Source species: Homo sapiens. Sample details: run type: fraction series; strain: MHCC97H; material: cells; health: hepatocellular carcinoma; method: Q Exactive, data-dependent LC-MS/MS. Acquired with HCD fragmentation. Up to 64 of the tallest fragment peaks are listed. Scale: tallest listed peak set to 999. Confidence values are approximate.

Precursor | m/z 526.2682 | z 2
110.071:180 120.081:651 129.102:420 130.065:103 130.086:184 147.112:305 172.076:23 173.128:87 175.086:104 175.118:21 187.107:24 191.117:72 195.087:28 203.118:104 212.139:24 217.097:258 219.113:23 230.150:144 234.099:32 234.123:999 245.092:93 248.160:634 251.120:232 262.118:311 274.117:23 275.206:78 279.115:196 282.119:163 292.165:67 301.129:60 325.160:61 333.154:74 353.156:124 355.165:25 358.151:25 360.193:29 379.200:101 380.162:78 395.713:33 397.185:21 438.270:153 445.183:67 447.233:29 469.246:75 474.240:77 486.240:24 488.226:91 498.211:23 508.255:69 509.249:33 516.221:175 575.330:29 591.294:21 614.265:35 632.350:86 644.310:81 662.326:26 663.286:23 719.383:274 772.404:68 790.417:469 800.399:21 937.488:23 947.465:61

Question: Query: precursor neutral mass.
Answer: That works out to 1050.522 Da: (m/z − 1.00728) × 2.

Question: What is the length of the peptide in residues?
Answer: A total of 9 residues.

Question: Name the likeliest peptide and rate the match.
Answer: NFASGHYKK
Confidence: 0.99

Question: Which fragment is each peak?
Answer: 147.112: y1+ +K, 275.206: y2+ +K, 438.270: y3+ +Y, 575.330: y4+ +H, 632.350: y5+ +G, 719.383: y6+ +S, 360.193: y6++, 790.417: y7+ +A, 395.713: y7++, 937.488: y8+ +F, 469.246: y8++, 262.118: b2+ +NF, 333.154: b3+ +A, 614.265: b6+ +SGH, 129.102: y1-H2O+, 130.086: y1-NH3+, 772.404: y7-H2O+, 245.092: b2-NH3+, 380.162: b7-H2O++, 234.123: a2+, 191.117: internal FA-CO, 195.087: internal GH, 219.113: internal FA, 282.119: internal SGH, 292.165: internal YK, 301.129: internal HY, 353.156: internal ASGH, 358.151: internal GHY, 445.183: internal SGHY, 110.071: H immonium, 120.081: F immonium

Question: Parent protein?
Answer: Annexin A10 (ANXA10, Q9UJ72), residues 303 to 311.

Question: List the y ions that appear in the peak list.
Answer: y1, y2, y3, y4, y5, y6, y7 and y8.

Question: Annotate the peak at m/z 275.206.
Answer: It is y2+ at m/z 275.206: the last 2 residues (KK), charge 1+.